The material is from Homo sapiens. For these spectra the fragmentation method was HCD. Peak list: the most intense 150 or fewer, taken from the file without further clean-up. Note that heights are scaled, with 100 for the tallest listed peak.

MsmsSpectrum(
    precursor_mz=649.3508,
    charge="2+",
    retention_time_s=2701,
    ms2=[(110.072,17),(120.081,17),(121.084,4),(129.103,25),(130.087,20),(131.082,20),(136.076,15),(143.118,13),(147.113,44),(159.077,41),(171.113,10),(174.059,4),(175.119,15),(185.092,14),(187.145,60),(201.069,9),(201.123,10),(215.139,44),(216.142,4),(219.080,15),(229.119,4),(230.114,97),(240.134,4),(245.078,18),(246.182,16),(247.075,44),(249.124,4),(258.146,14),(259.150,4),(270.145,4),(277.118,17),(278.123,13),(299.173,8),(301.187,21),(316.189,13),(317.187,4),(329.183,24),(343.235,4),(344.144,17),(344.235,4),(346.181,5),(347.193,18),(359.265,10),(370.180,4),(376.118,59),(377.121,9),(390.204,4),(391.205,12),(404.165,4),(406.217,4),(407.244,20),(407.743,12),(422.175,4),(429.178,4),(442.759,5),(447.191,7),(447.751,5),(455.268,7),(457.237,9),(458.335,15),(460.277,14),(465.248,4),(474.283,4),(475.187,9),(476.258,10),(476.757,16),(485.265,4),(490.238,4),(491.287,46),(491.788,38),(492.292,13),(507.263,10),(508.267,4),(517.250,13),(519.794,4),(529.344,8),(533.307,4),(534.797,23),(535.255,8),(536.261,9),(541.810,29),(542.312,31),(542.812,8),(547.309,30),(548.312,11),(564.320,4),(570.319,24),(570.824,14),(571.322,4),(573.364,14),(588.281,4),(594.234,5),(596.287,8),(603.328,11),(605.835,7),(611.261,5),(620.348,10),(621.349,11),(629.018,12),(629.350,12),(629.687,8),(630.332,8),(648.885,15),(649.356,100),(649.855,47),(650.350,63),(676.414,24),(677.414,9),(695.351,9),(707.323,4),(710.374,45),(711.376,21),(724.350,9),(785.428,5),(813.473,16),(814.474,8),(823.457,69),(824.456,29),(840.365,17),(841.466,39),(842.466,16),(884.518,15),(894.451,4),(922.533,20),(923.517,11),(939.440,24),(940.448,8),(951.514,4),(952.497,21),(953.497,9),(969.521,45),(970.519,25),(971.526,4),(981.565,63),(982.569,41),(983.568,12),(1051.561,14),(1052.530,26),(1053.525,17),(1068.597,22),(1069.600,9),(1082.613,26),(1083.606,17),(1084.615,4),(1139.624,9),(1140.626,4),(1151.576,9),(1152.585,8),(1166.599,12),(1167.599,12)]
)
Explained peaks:
| m/z | ion |
|---|---|
| 147.113 | y1 |
| 246.182 | y2 |
| 359.265 | y3 |
| 458.335 | y4 |
| 573.364 | y5 |
| 841.466 | y7 |
| 969.521 | y8 |
| 485.265 | y8++ |
| 1068.597 | y9 |
| 534.797 | y9++ |
| 1139.624 | y10 |
| 570.319 | y10++ |
| 605.835 | y11++ |
| 159.077 | b2 |
| 230.114 | b3 |
| 329.183 | b4 |
| 457.237 | b5 |
| 588.281 | b6 |
| 840.365 | b8 |
| 939.440 | b9 |
| 1052.530 | b10 |
| 1151.576 | b11 |
| 129.103 | y1-H2O |
| 130.087 | y1-NH3 |
| 823.457 | y7-H2O |
| 951.514 | y8-H2O |
| 952.497 | y8-NH3 |
| 476.258 | y8-H2O++ |
| 476.757 | y8-NH3++ |
| 1051.561 | y9-NH3 |
| 707.323 | b7-H2O |
| 131.082 | a2 |
| 301.187 | a4 |
| 649.356 | p++ |
| 299.173 | int. AVQ |
| 465.248 | int. HDVL |
| 110.072 | immonium H |
| 570.824 | y10++ M+1 |
| 571.322 | y10++ M+2 |
| 649.855 | p++ M+1 |
| 650.350 | p++ M+2 |
| 824.456 | y7-H2O M+1 |
| 842.466 | y7 M+1 |
| 940.448 | b9 M+1 |
| 953.497 | y8-NH3 M+1 |
| 970.519 | y8 M+1 |
| 971.526 | y8 M+2 |
| 1053.525 | b10 M+1 |
| 1069.600 | y9 M+1 |
| 1140.626 | y10 M+1 |
| 1152.585 | b11 M+1 |
Peptide: SAAVQMHDVLVK
Estimated confidence: high
Precursor mass error: +0.8 ppm; Cleavages seen: 11 of 11; Order not fixed by the main ion series: none